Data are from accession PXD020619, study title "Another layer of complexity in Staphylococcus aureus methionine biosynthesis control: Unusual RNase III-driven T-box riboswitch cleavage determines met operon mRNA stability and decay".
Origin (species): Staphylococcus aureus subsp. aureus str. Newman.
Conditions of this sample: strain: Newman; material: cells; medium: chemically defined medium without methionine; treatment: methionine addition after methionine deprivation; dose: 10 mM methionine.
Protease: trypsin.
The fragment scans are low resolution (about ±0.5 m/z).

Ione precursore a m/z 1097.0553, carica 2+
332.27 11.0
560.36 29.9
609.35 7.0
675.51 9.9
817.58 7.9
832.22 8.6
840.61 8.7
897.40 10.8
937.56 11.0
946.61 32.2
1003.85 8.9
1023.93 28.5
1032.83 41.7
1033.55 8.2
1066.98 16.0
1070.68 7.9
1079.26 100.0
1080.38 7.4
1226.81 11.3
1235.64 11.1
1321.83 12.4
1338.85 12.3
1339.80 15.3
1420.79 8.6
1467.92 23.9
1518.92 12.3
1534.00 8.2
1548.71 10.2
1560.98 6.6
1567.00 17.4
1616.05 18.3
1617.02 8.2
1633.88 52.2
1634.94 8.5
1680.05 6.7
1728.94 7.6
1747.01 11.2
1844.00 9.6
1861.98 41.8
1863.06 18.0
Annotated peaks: y3 332.27, y5 560.36, b6-H2O 609.35, y6 675.51, b14^2 817.58, y14^2 840.61, y15^2 897.40, y16^2 946.61, y18^2 1032.83, b10 1070.68, b11 1226.81, y11-NH3 1321.83, y11 1338.85, y12 1467.92, b13 1518.92, y13 1567.00, b14-H2O 1616.05, b14-H2O+i 1617.02, b14 1633.88, b14+i 1634.94, y14 1680.05, b15-H2O 1728.94, b15 1747.01, b16-H2O 1844.00, b16 1861.98, b16+i 1863.06
Candidate peptides:
1. EGDVLLVENTRYEDLDGKK (confidence 0.99)
Elemental formula: C94H153N25O35; Bonds covered: 13 of 18; Protein: Phosphoglycerate kinase (pgk, A6QF82); Protein's organism: Staphylococcus aureus